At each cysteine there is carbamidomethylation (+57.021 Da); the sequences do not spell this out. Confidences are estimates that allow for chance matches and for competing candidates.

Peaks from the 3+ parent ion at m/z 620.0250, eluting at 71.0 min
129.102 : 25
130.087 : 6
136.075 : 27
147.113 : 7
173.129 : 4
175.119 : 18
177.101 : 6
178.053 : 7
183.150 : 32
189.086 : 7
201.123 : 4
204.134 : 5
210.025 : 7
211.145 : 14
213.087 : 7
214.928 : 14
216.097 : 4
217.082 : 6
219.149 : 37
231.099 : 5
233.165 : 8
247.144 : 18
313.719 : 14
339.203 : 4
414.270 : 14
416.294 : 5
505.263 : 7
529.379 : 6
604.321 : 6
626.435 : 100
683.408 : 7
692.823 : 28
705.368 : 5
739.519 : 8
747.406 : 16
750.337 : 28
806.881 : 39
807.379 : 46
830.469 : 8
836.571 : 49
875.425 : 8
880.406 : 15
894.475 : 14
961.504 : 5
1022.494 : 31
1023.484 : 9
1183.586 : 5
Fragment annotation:
175.119 y1+
313.719 y5++
416.294 y3+
529.379 y4+
626.435 y5+
739.519 y6+
836.571 y7+
875.425 b8+
1022.494 b9+
Shortlist:
  FNDKLAEGFPLPLLKR, probability 90%
Modified residues: none | Error: +1.0 ppm | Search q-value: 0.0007 | From protein: Lipopolysaccharide-binding protein (LBP, P18428) | Position in protein: 440-455 | Taxon: Homo sapiens

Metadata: The sample was taken from Homo sapiens. Sample conditions: material: depleted plasma; treatment: adalimumab; clinical group: axial spondyloarthritis, responder. The digest was prepared with trypsin. Acquisition instrument: Q Exactive HF.